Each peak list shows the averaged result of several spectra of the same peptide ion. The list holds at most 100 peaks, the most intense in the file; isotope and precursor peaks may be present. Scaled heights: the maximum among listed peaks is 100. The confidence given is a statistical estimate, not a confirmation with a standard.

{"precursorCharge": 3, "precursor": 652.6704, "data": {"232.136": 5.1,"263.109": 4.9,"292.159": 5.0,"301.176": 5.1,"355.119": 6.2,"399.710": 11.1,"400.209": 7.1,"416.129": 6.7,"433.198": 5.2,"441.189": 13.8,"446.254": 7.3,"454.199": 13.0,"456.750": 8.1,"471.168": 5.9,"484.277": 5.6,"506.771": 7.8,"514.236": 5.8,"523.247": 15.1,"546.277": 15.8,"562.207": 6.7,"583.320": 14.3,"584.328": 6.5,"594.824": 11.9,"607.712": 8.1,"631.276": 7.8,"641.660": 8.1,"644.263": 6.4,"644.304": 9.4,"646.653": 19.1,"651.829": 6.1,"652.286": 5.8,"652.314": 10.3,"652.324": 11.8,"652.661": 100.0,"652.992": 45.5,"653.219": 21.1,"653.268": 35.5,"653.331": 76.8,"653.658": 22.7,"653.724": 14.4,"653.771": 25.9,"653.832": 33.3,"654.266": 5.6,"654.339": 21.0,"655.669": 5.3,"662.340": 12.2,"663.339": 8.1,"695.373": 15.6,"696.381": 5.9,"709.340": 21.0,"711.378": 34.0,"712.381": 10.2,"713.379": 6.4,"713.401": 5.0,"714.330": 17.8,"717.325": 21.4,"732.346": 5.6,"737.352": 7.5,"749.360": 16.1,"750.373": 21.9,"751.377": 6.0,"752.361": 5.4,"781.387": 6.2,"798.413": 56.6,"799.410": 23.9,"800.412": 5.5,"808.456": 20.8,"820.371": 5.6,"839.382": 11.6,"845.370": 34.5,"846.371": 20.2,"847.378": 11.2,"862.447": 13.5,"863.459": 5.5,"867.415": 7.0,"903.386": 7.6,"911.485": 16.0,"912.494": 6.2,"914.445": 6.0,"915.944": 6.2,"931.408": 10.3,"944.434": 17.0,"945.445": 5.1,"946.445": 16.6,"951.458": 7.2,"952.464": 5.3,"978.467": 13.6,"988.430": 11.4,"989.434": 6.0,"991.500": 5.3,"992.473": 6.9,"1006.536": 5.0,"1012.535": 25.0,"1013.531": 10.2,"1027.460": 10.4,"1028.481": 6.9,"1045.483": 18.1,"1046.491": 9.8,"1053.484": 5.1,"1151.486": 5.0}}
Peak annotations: y2 +GR 232.136, y5 +HTI 583.320, y5^2+ 292.159, y7 +GA 711.378, y8 +S 798.413, y8^2+ 399.710, y9 +L 911.485, y10 +T 1012.535, y10^2+ 506.771, y18^2+ 914.445, b5 484.277, b7 +DD 714.330, b8 +M 845.370, b9 +V 944.434, b10 +T 1045.483, b10^2+ 523.247, y8-NH3 781.387, y16-H2O^2+ 820.371, b10-H2O 1027.460, b10-H2O^2+ 514.236, parent-H2O^3+ 646.653, parent^3+ 652.661, NADD internal 416.129, y8^2+ M+1 400.209, y5 M+1 584.328, parent^3+ M+1 652.992, parent^3+ M+2 653.331, parent^3+ M+3 653.658, y7 M+1 712.381, y7 M+2 713.379, y8 M+1 799.410, y8 M+2 800.412, b8 M+1 846.371, b8 M+2 847.378, y9 M+1 912.494, b9 M+1 945.445, y10 M+1 1013.531, b10 M+1 1046.491
Sequence: KGLNADDMVTLSGAHTIGR (99%)
Theoretical neutral mass: 1954.9895 Da; Share of listed intensity explained: 52%; Residues whose order the peaks leave open: G2-A5, G13-A14, H15-I17, G18-R19

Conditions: The sample material stems from Zea mays. The technique used to fragment the peptides was CID.